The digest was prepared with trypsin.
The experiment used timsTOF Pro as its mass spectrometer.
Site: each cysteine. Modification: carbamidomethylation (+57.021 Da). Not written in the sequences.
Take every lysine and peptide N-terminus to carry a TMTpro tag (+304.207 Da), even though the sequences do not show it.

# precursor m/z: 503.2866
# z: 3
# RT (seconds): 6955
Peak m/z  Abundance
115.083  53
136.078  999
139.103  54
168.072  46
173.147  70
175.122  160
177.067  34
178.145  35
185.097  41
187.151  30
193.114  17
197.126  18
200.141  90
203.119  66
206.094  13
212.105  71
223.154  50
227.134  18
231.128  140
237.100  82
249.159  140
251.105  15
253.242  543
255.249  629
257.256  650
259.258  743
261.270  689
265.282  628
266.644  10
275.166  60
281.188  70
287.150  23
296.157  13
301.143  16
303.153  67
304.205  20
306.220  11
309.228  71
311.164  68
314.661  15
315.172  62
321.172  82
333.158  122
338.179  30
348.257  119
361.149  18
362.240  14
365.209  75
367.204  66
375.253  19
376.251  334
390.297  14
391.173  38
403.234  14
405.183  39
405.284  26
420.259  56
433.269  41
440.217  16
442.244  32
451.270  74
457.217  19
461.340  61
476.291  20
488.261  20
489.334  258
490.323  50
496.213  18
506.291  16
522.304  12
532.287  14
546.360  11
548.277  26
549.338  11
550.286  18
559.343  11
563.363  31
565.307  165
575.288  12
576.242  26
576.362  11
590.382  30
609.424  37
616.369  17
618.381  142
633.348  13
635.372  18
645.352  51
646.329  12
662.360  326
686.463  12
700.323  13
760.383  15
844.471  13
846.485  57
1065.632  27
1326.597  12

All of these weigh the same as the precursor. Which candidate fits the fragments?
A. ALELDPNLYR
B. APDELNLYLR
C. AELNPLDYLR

Candidate A. How many b and y ions does each candidate match? 8 for A, 3 for B and 4 for C.

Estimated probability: 99%
Ion assignments:
- Y immonium, 136.078
- y2, 338.179
- a1, 348.257
- b1, 376.251
- y3, 451.270
- a2, 461.340
- b2, 489.334
- y4-NH3, 548.277
- y4, 565.307
- a3, 590.382
- b3, 618.381
- y5, 662.360
- b5, 846.485